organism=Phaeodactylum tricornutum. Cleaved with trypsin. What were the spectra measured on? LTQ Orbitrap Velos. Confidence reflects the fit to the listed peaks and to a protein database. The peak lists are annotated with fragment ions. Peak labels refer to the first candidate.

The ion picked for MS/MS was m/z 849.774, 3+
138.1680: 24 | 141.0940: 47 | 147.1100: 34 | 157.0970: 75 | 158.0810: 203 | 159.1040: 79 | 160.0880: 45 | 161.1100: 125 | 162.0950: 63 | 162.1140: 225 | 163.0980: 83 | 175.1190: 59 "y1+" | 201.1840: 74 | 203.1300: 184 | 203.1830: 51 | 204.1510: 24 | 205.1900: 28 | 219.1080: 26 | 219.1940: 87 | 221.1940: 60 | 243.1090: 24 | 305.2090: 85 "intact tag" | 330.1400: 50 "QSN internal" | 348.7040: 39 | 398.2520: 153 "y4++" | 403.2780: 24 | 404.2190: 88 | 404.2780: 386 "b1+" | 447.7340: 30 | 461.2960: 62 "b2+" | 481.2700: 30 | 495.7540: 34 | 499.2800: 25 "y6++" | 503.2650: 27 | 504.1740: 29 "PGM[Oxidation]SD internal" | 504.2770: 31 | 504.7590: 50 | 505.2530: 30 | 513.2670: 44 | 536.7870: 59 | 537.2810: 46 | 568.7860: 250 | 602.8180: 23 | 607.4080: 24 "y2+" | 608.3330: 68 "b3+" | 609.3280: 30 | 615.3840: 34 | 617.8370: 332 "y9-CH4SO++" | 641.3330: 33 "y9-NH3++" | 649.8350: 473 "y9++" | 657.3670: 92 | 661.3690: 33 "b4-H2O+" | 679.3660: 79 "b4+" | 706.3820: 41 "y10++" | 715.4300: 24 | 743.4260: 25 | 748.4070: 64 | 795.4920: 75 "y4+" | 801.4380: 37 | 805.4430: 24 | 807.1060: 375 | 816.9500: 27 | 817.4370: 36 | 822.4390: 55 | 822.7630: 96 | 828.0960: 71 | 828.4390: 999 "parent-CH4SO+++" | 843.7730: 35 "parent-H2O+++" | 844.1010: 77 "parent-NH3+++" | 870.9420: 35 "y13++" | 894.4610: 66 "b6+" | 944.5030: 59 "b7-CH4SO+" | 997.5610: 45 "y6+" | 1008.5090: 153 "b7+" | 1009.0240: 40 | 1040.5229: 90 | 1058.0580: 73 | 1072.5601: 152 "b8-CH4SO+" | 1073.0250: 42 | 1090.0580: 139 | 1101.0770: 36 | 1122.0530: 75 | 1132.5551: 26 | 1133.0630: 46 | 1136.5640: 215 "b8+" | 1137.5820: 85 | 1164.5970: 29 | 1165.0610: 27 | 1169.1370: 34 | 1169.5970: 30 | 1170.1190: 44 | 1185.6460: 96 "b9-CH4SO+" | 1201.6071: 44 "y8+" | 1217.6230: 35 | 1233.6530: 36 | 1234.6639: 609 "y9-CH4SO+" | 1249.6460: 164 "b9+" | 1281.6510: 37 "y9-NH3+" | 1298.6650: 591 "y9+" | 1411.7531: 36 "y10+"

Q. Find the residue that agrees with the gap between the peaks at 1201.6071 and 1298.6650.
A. Observed 97.0579, residue mass 97.0528, matched to proline (P).

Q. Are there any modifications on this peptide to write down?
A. Yes, this peptide has an iTRAQ 8-plex tag on the N-terminus, oxidation on M3, oxidation on M12 and an iTRAQ 8-plex tag on K17.

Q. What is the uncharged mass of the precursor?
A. It comes to 2546.300 Da, via (m/z − 1.00728) × 3.

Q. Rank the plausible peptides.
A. [iTRAQ8plex]-VGM[Oxidation]AQSNQIPGM[Oxidation]SDSTK[iTRAQ8plex]R, probability 0.99